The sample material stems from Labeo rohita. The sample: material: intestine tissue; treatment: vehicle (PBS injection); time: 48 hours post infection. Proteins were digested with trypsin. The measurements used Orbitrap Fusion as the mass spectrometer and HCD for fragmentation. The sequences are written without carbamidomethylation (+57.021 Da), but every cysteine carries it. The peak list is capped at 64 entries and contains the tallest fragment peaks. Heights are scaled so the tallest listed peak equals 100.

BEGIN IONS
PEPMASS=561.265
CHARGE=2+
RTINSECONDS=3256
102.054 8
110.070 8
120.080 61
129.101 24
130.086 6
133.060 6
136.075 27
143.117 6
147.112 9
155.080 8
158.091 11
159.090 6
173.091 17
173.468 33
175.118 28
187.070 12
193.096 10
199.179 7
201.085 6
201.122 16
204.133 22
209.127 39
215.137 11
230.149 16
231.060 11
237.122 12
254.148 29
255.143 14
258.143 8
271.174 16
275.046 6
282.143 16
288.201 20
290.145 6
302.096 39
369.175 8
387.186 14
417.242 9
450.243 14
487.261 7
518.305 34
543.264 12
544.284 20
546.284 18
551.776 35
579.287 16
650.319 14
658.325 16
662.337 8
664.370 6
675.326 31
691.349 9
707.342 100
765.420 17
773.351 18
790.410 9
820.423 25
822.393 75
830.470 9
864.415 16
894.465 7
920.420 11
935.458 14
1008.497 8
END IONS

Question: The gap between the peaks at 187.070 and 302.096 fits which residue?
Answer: Gap of 115.026 observed, consistent with residue mass 115.027 for aspartate (D).

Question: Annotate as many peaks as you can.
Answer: 102.054 (imm E); 120.080 (imm F); 158.091 (y1-NH3); 175.118 (y1); 187.070 (b2); 290.145 (y5^2); 302.096 (b3); 450.243 (y4); 579.287 (y5); 650.319 (y6); 707.342 (y7); 820.423 (y8); 935.458 (y9)

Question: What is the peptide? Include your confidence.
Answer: {"ADDIGAEAFGR": "99%"}

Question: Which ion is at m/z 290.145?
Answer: mz=290.145; ion=y5^2; description=the last 5 residues (EAFGR), charge 2+

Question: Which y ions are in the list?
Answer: y1, y4, y5, y6, y7, y8 and y9.

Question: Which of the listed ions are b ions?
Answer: b2 and b3.